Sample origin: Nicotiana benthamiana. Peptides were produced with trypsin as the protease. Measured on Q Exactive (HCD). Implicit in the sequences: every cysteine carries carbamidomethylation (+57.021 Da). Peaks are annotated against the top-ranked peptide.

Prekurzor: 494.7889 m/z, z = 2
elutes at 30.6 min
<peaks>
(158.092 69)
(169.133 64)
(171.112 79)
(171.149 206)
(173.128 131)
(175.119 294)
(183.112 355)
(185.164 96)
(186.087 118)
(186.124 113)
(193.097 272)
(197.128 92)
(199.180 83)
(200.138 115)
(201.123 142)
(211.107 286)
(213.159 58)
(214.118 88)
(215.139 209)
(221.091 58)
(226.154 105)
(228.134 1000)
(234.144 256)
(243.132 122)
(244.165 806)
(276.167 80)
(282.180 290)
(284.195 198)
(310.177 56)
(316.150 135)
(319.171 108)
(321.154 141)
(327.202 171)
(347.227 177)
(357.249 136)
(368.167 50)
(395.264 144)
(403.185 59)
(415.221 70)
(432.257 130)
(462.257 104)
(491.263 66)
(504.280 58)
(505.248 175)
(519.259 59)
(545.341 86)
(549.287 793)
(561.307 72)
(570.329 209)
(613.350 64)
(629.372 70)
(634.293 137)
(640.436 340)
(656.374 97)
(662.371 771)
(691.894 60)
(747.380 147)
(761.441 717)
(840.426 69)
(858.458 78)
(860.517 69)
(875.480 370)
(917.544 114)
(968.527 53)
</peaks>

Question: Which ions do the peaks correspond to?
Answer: y2 (234.144), y3 (347.227), y4 (462.257), y5 (549.287), y6 (662.371), y7 (761.441), y8 (875.480), b2 (228.134), b3 (327.202), y8-NH3 (858.458), b2-NH3 (211.107), b3-NH3 (310.177), a2 (200.138), int(LS-CO) (173.128), int(LS-H2O) (183.112), int(VL-CO) (185.164), int(NV-CO) (186.124), int(LS) (201.123), int(VL) (213.159), int(NV) (214.118), int(LSD) (316.150), int(VLSD) (415.221)

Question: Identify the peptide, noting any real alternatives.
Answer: LNVLSDLSK
Confidence in the match: confident, 99%
Close rivals: n/a

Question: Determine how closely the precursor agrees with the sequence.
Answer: The m/z should be 494.7873 in theory, so the error is +3.2 ppm.

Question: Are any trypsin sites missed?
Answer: No, none.

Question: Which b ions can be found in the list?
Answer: b2 and b3.

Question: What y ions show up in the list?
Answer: y2, y3, y4, y5, y6, y7 and y8.